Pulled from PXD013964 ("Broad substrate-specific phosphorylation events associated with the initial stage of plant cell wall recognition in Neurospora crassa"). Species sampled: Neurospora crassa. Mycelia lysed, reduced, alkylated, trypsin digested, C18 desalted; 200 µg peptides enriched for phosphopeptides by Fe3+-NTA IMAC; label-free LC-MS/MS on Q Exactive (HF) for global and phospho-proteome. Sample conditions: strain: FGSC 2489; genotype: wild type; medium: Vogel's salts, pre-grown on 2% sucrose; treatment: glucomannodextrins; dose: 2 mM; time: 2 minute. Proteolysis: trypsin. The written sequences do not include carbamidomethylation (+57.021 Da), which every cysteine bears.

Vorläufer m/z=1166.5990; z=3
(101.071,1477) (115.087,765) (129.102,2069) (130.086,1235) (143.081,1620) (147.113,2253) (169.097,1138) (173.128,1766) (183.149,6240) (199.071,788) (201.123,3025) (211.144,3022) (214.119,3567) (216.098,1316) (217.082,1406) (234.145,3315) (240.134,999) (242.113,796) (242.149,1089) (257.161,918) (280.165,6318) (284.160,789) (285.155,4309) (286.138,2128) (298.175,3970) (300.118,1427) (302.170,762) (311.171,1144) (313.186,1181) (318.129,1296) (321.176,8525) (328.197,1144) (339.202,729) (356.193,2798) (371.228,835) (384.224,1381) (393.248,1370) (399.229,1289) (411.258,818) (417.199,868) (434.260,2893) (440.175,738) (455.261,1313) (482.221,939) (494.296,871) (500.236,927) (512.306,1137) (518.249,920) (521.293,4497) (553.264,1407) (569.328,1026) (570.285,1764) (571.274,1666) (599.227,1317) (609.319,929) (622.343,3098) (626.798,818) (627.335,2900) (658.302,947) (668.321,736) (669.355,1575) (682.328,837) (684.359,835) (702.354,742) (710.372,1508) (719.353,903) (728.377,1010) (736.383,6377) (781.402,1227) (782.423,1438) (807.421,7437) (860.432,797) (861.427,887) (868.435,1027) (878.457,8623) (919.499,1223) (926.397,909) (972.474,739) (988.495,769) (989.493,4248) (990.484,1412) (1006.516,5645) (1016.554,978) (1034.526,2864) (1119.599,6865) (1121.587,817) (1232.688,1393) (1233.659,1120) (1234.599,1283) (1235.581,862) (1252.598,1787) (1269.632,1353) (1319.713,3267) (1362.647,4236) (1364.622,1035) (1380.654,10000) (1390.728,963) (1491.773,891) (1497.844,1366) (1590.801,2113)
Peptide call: AAAAAVDVLHDMSQPISLTDTASLLQAANTSLSSK
How sure: 99%
Modified residues: none; Chemical formula: C148H249N41O54S; Monoisotopic mass: 3496.7719 Da; Precursor error: +0.9 ppm; Cleavages seen: 25 of 34; From protein: T-complex protein 1 subunit delta (NCU02839, Q7RV38); Protein positions: 132-166; Precursor neutral mass: 3496.775 Da
Peak assignments:
- imm Q, 101.071
- a2, 115.087
- y1-H2O, 129.102
- y1-NH3, 130.086
- b2, 143.081
- y1, 147.113
- IS-CO internal, 173.128
- PI-CO internal, 183.149
- TD-H2O internal, 199.071
- IS internal, 201.123
- PI internal, 211.144
- b3, 214.119
- SQ internal, 216.098
- TD internal, 217.082
- y2, 234.145
- LQ internal, 242.149
- a4, 257.161
- PIS-H2O internal, 280.165
- SLT-H2O internal, 284.160
- b4, 285.155
- AVD internal, 286.138
- PIS internal, 298.175
- TDT-H2O internal, 300.118
- SLT internal, 302.170
- LQA internal, 313.186
- TDT internal, 318.129
- y3, 321.176
- a5, 328.197
- QPI internal, 339.202
- b5, 356.193
- LQAA internal, 384.224
- PISL internal, 411.258
- SLTD internal, 417.199
- y4, 434.260
- b6, 455.261
- PISLT internal, 512.306
- y5, 521.293
- b7, 570.285
- y6, 622.343
- b13(2+), 626.798
- PISLTD internal, 627.335
- b8, 669.355
- y7-NH3, 719.353
- y7, 736.383
- y8, 807.421
- y9-NH3, 861.427
- y9, 878.457
- b10, 919.499
- y10-H2O, 988.495
- y10-NH3, 989.493
- y10, 1006.516
- b11, 1034.526
- y11, 1119.599
- y12, 1232.688
- b13-H2O, 1234.599
- b13, 1252.598
- y13, 1319.713
- b14-H2O, 1362.647
- b14, 1380.654
- b16, 1590.801